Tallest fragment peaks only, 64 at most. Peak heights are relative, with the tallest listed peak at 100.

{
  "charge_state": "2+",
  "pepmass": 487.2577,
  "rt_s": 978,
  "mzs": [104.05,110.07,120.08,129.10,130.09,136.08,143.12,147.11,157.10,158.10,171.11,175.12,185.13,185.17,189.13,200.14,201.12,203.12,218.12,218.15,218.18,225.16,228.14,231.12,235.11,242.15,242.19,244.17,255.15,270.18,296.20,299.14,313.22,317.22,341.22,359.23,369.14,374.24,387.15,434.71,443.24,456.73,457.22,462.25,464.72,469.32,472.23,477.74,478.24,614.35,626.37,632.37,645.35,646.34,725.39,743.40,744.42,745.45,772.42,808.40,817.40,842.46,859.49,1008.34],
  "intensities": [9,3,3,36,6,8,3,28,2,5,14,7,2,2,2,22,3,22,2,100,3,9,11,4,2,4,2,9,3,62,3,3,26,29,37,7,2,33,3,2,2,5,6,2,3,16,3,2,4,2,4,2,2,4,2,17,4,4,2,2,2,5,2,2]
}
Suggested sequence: MVEQELPK, almost certain
Mods: none; Calculated monoisotopic mass: 972.4950 Da; Precursor mass error: +6.0 ppm; Explained intensity: 22%; Bonds covered: 5 of 7; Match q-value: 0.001; Protein match: 2-oxoglutarate ferredoxin oxidoreductase subunit beta (SAMN02745219_02101, A0A1M6HU90); Measured neutral mass: 972.501 Da; Order not shown by the fragments: Q4-L6
Peak labels:
104.05 Imm-M
129.10 y1-H2O
130.09 y1-NH3
147.11 y1
203.12 a2
231.12 b2
244.17 y2
614.35 y5
725.39 y6-H2O
743.40 y6
842.46 y7

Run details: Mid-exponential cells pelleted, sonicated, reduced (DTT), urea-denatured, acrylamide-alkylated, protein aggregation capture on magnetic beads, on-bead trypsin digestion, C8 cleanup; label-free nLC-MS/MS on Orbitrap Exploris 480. Sample details: material: cells; genotype: wild type; treatment: electron donor: methanol; dose: 20 mM; medium: sulfate basal medium with cobalt and vitamin B12; time: mid-exponential phase. Proteolytic enzyme: trypsin. Run on Orbitrap Exploris 480, fragmented with HCD.